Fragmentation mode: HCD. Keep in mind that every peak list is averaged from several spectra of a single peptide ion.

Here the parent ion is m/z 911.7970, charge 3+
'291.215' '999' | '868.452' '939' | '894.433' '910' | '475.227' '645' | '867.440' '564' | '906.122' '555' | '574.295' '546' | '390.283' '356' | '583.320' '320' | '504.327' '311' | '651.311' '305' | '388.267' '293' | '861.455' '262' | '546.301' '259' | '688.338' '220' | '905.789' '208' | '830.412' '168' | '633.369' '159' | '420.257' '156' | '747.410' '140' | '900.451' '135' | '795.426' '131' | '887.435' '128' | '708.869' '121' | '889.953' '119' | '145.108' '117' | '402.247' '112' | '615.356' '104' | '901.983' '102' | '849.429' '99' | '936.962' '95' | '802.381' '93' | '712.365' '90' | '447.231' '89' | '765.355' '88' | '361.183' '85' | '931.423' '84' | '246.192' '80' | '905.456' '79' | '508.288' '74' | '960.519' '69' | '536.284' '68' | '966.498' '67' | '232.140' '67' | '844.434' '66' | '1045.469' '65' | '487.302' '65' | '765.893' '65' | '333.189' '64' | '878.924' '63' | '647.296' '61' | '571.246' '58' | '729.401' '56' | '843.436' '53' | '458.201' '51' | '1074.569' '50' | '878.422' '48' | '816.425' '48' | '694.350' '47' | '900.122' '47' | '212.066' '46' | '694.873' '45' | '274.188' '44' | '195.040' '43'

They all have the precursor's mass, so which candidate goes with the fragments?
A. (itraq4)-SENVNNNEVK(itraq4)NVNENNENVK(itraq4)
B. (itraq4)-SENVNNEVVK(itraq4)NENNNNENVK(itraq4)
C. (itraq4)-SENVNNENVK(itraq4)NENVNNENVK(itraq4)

(C)

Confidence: secure
Peak identities: 145.11 (whole tag), 232.14 (b1), 274.19 (y1-NH3), 291.22 (y1), 333.19 (a2), 361.18 (b2), 390.28 (y2), 447.23 (a3), 458.20 (b3-NH3), 475.23 (b3), 487.30 (y3-NH3), 504.33 (y3), 546.30 (a4), 574.30 (b4), 615.36 (y4-H2O), 633.37 (y4), 688.34 (b5), 708.87 (b10^2), 729.40 (y5-H2O), 747.41 (y5), 765.89 (b11^2), 795.43 (y11^2), 802.38 (b6), 830.41 (b12^2), 843.44 (y6-H2O), 844.43 (y6-NH3), 861.46 (y6), 878.42 (b13-H2O^2), 878.92 (b13-NH3^2), 887.44 (b13^2), 901.98 (y13^2), 905.79 (prec-H2O^3), 906.12 (prec-NH3^3), 931.42 (b7), 936.96 (b14^2), 960.52 (y7), 966.50 (y14^2), 1045.47 (b8), 1074.57 (y8)